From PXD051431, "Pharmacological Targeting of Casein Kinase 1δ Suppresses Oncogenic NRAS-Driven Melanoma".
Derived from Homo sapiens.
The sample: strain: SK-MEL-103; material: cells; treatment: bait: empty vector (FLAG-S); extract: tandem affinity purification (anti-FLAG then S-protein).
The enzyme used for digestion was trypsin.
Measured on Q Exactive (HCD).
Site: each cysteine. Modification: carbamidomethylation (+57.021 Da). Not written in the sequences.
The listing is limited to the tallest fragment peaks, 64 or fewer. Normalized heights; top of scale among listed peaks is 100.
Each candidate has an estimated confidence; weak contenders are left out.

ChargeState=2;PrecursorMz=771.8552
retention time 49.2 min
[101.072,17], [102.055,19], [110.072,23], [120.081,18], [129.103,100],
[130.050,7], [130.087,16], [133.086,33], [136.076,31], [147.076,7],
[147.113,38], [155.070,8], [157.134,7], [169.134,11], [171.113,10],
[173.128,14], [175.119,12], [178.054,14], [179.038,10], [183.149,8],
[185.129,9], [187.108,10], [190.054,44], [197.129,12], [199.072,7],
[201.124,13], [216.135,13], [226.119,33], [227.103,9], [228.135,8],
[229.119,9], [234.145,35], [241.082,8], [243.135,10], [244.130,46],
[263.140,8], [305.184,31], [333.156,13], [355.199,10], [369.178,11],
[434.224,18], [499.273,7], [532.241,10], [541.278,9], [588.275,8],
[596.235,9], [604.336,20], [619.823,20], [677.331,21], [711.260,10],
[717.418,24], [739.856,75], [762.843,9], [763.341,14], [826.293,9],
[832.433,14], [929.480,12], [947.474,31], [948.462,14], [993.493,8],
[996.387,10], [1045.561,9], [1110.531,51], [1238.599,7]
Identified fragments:
- immonium E, 102.055
- y1-H2O+, 129.103
- y1-NH3+, 130.087
- immonium Y, 136.076
- y1+, 147.113
- int LG, 171.113
- b1+, 190.054
- int DL-CO, 201.124
- y2-H2O+, 216.135
- int DL, 229.119
- y2+, 234.145
- b2-CH4SO+, 241.082
- int LE, 243.135
- int DK, 244.130
- y3+, 305.184
- b3-CH4SO+, 369.178
- y4+, 434.224
- b4-CH4SO+, 532.241
- b4+, 596.235
- y6+, 604.336
- y11++, 619.823
- y12++, 677.331
- b5+, 711.260
- y7+, 717.418
- prec-CH4SO++, 739.856
- prec-H2O++, 762.843
- prec-NH3++, 763.341
- b6+, 826.293
- y8+, 832.433
- y9+, 947.474
- b8+, 996.387
- y10+, 1110.531
Best match: (ac)-M(ox)DKYDDLGLEASK (very high, 99%)
PTMs: acetylation on the N-terminus and oxidation on M1
Molecular formula: C65H103N15O26S
Error: +2.5 ppm
Explained intensity: 67%
Bonds covered: 12 of 12
Source protein: LIM domain-containing protein 1 (LIMD1, Q9UGP4)
Location: 1-13
Taxon: Homo sapiens
Neutral mass: 1541.696 Da
Order not fixed by the main ion series: none